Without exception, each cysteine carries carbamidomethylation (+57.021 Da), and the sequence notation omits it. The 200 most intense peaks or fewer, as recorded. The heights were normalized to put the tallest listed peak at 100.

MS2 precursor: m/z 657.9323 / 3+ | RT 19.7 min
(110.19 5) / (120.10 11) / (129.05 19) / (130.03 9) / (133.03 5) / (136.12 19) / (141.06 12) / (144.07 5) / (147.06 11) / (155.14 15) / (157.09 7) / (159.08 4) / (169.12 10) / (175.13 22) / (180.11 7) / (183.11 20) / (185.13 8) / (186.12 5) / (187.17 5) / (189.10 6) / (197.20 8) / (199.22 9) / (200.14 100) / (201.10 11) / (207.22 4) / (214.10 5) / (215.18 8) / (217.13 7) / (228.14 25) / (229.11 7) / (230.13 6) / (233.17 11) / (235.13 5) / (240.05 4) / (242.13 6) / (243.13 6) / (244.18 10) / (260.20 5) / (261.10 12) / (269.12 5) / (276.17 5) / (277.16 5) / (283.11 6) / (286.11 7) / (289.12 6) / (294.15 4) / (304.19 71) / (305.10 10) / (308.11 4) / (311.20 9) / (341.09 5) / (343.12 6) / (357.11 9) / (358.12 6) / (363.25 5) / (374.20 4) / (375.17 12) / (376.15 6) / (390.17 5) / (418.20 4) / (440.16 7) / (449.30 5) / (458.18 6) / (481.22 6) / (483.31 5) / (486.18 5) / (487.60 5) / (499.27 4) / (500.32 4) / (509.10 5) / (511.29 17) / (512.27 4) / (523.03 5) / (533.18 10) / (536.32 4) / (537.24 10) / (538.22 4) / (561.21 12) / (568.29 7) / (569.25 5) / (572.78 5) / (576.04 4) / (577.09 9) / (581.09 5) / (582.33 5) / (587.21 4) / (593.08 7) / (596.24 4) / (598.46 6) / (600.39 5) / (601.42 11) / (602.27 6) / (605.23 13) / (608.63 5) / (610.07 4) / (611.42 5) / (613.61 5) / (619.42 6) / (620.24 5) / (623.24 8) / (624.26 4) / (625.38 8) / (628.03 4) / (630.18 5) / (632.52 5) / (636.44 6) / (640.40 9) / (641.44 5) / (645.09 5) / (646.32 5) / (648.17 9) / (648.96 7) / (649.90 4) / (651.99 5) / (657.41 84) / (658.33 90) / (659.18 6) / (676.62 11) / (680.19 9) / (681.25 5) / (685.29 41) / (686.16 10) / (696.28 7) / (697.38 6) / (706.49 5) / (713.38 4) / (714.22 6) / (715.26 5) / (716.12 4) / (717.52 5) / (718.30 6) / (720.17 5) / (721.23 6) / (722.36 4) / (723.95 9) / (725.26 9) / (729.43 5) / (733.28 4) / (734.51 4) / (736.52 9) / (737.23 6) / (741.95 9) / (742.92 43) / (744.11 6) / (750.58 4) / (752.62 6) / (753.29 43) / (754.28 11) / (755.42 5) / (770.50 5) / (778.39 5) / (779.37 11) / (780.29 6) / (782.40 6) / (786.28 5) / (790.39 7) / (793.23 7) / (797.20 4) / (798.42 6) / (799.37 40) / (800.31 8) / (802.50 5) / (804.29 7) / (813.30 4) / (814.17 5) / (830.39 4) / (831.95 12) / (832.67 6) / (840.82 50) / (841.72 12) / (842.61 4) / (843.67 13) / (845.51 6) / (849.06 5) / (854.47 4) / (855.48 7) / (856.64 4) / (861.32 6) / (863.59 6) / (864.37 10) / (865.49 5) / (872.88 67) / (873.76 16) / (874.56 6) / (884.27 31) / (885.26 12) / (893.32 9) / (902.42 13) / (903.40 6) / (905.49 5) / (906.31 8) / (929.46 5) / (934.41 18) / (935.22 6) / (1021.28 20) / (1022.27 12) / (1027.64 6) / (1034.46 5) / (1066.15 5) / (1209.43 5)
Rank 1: NIM(ox)LDCGMHMGYNDER
Probability correct: 0.99
Could also be: none
Modifications: oxidation on M3
Calculated mass: 1970.7743 Da
Mass error: +0.4 ppm
Bonds covered: 12 of 15
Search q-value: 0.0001
Order not shown by the fragments: N1-I2, G7-M8, N13-D14
Peak assignments:
y1: 175.13
y2: 304.19
y4: 533.18
y5: 696.28
y6: 753.29
y7: 884.27
y8: 1021.28
y8 2+: 511.29
y10: 1209.43
y10 2+: 605.23
y11 2+: 685.29
y12 2+: 742.92
y13 2+: 799.37
y14 2+: 872.88
b2: 228.14
b3: 375.17
b3-H2O: 357.11
b10-H2O 2+: 601.42
a2: 200.14
Y immonium: 136.12
y6 isotope: 754.28
y7 isotope: 885.26
y8 isotope: 1022.27

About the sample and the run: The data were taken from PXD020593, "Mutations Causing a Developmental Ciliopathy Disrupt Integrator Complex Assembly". The study covers Drosophila melanogaster and Homo sapiens. The sample: strain: S2. Digestion of the proteins employed trypsin. Instrument used: Orbitrap Fusion. Low-resolution MS/MS; allow 0.5 m/z on fragment masses.